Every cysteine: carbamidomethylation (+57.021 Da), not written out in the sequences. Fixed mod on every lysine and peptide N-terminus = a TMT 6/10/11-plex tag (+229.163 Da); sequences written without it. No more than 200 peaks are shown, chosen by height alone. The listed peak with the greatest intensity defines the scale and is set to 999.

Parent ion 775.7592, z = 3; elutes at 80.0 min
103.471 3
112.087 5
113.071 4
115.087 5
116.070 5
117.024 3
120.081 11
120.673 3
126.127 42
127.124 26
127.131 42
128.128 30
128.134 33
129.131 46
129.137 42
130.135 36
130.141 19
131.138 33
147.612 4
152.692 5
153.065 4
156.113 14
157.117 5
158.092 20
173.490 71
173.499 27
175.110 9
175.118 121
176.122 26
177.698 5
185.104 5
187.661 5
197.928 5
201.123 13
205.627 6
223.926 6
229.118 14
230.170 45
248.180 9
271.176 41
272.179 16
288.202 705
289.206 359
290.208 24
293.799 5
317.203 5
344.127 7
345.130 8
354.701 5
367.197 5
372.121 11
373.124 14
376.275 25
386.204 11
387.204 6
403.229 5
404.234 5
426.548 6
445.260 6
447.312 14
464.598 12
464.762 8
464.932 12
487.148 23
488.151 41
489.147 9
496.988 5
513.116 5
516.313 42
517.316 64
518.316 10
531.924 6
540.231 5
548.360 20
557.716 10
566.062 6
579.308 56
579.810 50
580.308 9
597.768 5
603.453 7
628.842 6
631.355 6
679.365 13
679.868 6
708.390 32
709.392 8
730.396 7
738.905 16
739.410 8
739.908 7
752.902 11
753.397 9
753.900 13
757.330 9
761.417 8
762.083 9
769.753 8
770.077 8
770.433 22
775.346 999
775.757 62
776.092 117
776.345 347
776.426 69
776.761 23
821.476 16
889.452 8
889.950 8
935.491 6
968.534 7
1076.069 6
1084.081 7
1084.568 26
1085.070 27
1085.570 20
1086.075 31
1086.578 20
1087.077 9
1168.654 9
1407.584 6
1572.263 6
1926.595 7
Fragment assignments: 376.28 [y1 +K], 447.31 [y2 +A], 548.36 [y3 +T], 708.39 [y4 +C], 354.70 [y4++], 821.48 [y5 +I], 968.53 [y6 +F], 1168.65 [y8 +VT], 317.20 [b1 +S], 445.26 [b2 +Q], 631.36 [b4 +SV], 579.31 [b9++], 628.84 [b10++ +V], 679.37 [b11++ +T], 752.90 [b12++ +F], 889.45 [b14++ +IC], 770.43 [b5-NH3], 769.75 [p-H2O+++], 770.08 [p-NH3+++], 775.76 [p+++], 112.09 [immonium R-NH3], 120.08 [immonium F], 230.17 [whole tag], 126.13 [reporter], 127.12 [reporter], 127.13 [reporter], 128.13 [reporter], 128.13 [reporter], 129.13 [reporter], 129.14 [reporter], 130.14 [reporter], 130.14 [reporter], 131.14 [reporter], 579.81 [b9++ isotope], 580.31 [b9++ 2nd isotope], 679.87 [b11++ isotope], 709.39 [y4 isotope], 753.40 [b12++ isotope], 753.90 [b12++ 2nd isotope], 776.09 [p+++ isotope], 776.43 [p+++ 2nd isotope], 776.76 [p+++ 3rd isotope], 889.95 [b14++ isotope]
Assignment: SQSVRPGTDVTFICTAK (fairly high)
Mods: only the fixed ones
Chemical formula: C95[13C]8H171N25[15N]2O31S
Monoisotopic mass: 2324.2564 Da
Error: -0.3 ppm
Intensity explained: 23%
Bonds covered: 11 of 16
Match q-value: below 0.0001
Neutral mass: 2324.256 Da
Stretches of unproven order: S3-V4, R5-D9

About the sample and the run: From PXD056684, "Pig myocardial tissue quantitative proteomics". The biological source of the sample is Sus scrofa domesticus. Sample conditions: strain: Large White; material: myocardial tissue. The enzyme used for digestion was trypsin. Note that the data were acquired on Orbitrap Fusion with HCD fragmentation.